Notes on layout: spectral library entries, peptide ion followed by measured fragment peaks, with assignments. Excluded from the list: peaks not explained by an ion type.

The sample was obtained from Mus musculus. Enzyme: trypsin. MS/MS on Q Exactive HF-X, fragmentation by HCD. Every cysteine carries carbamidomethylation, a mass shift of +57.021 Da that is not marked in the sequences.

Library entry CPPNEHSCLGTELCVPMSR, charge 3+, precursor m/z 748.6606
mz=102.056, RelativeIntensity=146, ann=Imm-E
mz=110.072, RelativeIntensity=184, ann=Imm-H
mz=133.043, RelativeIntensity=362, ann=a1
mz=175.119, RelativeIntensity=215, ann=y1
mz=230.095, RelativeIntensity=191, ann=a2
mz=490.246, RelativeIntensity=999, ann=y4
mz=491.681, RelativeIntensity=116, ann=b8++
mz=589.315, RelativeIntensity=290, ann=y5
mz=682.770, RelativeIntensity=162, ann=b12-H2O++
mz=691.782, RelativeIntensity=207, ann=b12++
mz=862.430, RelativeIntensity=378, ann=y7
mz=985.437, RelativeIntensity=104, ann=y17-NH3++
mz=993.948, RelativeIntensity=239, ann=y17++
mz=1149.533, RelativeIntensity=186, ann=y10
Conf.: 0.99

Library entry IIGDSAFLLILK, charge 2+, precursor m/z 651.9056
mz=120.081, RelativeIntensity=177, ann=Imm-F
mz=129.103, RelativeIntensity=147, ann=y1-H2O
mz=147.113, RelativeIntensity=41, ann=y1
mz=199.181, RelativeIntensity=999, ann=a2
mz=227.175, RelativeIntensity=233, ann=b2
mz=260.197, RelativeIntensity=57, ann=y2
mz=284.195, RelativeIntensity=24, ann=b3
mz=286.139, RelativeIntensity=27, ann=internal IGD
mz=373.281, RelativeIntensity=44, ann=y3
mz=399.228, RelativeIntensity=22, ann=b4
mz=486.364, RelativeIntensity=43, ann=y4
mz=599.445, RelativeIntensity=33, ann=y5
mz=686.355, RelativeIntensity=45, ann=b7-H2O
mz=704.359, RelativeIntensity=150, ann=b7
mz=746.523, RelativeIntensity=48, ann=y6
mz=799.432, RelativeIntensity=36, ann=b8-H2O
mz=817.443, RelativeIntensity=96, ann=b8
mz=904.585, RelativeIntensity=70, ann=y8
mz=930.526, RelativeIntensity=36, ann=b9
mz=1076.635, RelativeIntensity=626, ann=y10
mz=1189.715, RelativeIntensity=69, ann=y11
Conf.: 0.99

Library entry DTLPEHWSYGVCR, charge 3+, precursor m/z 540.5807
mz=110.072, RelativeIntensity=847, ann=Imm-H
mz=133.043, RelativeIntensity=526, ann=Imm-C(cam)
mz=136.076, RelativeIntensity=616, ann=Imm-Y
mz=175.119, RelativeIntensity=302, ann=y1
mz=189.088, RelativeIntensity=645, ann=a2
mz=199.072, RelativeIntensity=362, ann=b2-H2O
mz=217.085, RelativeIntensity=436, ann=b2
mz=312.155, RelativeIntensity=276, ann=b3-H2O
mz=364.160, RelativeIntensity=314, ann=internal PEH
mz=532.738, RelativeIntensity=999, ann=y8++
mz=645.789, RelativeIntensity=980, ann=y10++
mz=654.305, RelativeIntensity=305, ann=y5
mz=702.328, RelativeIntensity=359, ann=y11++
mz=741.336, RelativeIntensity=549, ann=y6
mz=927.415, RelativeIntensity=647, ann=y7
Conf.: 0.99